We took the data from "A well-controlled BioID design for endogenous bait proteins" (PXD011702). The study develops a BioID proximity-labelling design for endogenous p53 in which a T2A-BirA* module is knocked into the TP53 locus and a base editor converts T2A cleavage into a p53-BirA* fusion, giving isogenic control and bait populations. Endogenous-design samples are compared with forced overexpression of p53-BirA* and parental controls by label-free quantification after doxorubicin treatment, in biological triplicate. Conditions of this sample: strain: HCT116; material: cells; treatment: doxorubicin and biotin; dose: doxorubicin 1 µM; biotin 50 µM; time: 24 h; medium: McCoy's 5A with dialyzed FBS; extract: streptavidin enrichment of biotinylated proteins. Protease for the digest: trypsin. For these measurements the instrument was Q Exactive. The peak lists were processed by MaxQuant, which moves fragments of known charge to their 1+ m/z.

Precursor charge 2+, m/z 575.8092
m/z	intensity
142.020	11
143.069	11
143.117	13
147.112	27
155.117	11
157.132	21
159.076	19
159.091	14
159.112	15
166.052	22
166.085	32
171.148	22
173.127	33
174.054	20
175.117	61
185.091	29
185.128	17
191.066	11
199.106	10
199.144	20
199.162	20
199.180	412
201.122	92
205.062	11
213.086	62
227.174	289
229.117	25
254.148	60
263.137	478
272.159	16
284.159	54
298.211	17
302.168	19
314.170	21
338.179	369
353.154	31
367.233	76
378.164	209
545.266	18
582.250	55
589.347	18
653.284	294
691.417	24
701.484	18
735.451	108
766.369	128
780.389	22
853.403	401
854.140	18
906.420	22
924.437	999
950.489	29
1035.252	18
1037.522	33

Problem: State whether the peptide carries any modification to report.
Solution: No, nothing to report.

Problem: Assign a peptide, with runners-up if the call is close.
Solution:
1. LLASIAEDYR	very high, 99%

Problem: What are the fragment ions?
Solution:
157.13	LA-CO internal
159.08	AS internal
173.13	SI-CO internal
175.12	y1
185.13	LA internal
199.18	a2
201.12	SI internal
227.17	b2
254.15	LAS-H2O internal
272.16	LAS internal
298.21	b3
314.17	IAE internal
338.18	y2
367.23	b4-H2O
582.25	y4
653.28	y5
766.37	y6
853.40	y7
906.42	y8-H2O
924.44	y8
1037.52	y9

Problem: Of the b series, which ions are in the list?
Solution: b2 and b3.

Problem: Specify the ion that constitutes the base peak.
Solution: You are looking at y8 at m/z 924.437, which corresponds to the last 8 residues (ASIAEDYR), charge 1+.

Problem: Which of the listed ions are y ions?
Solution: y1, y2, y4, y5, y6, y7, y8 and y9.